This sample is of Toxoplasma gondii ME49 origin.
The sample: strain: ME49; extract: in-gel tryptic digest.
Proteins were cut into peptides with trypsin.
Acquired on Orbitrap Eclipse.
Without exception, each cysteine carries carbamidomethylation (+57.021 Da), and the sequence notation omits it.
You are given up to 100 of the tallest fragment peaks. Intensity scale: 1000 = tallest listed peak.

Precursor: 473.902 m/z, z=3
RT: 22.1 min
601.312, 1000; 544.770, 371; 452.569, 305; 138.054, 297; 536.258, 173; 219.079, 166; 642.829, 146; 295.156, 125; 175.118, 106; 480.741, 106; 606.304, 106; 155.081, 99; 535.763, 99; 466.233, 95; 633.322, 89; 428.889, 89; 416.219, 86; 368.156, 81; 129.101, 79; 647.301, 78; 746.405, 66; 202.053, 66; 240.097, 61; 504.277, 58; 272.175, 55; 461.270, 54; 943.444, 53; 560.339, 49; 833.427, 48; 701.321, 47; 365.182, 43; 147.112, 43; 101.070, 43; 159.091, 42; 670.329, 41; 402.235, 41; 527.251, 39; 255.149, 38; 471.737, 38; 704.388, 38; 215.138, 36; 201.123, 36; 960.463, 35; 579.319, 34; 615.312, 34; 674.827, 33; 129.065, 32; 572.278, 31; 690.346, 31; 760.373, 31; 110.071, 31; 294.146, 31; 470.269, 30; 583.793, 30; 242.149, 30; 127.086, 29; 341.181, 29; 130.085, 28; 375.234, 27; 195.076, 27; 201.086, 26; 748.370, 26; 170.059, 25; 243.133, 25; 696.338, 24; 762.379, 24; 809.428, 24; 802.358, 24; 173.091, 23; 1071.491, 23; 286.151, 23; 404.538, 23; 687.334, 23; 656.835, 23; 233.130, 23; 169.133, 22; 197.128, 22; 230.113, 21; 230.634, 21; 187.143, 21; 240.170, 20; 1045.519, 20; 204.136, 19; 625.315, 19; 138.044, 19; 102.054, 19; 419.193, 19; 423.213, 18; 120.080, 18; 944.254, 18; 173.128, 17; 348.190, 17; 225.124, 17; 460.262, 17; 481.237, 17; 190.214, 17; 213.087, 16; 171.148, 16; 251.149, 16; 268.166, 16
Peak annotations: 175.12 = y1 +R, 460.26 = y3 +RE, 230.63 = y3 2+, 295.16 = y4 2+ +E, 416.22 = y6 2+ +IE, 960.46 = y7 +E, 480.74 = y7 2+, 544.77 = y8 2+ +Q, 601.31 = y9 2+ +I, 674.83 = y10 2+ +M[Oxidation], 219.08 = b2 +AM[Oxidation], 286.15 = y2-H2O, 572.28 = y4-NH3, 701.32 = y5-NH3, 943.44 = y7-NH3, 471.74 = y7-H2O 2+, 535.76 = y8-H2O 2+, 536.26 = y8-NH3 2+, 642.83 = y10-CH4SO 2+, 155.08 = b2-CH4SO, 268.17 = b3-CH4SO, 452.57 = precursor-CH4SO 3+, 215.14 = internal EI-CO, 225.12 = internal EI-H2O, 242.15 = internal IQ, 243.13 = internal EI, 101.07 = imm. Q, 102.05 = imm. E
Candidate: AM[Oxidation]IQEIEERER, probability 0.99
Calculated mass: 1418.6824 Da; Explained intensity: 53%; Backbone bonds with an ion: 8 of 10; From protein: Serine aminopeptidase S33 domain-containing protein (TGME49_286580, S8F5C0); Location: 795-805; Measured neutral mass: 1418.684 Da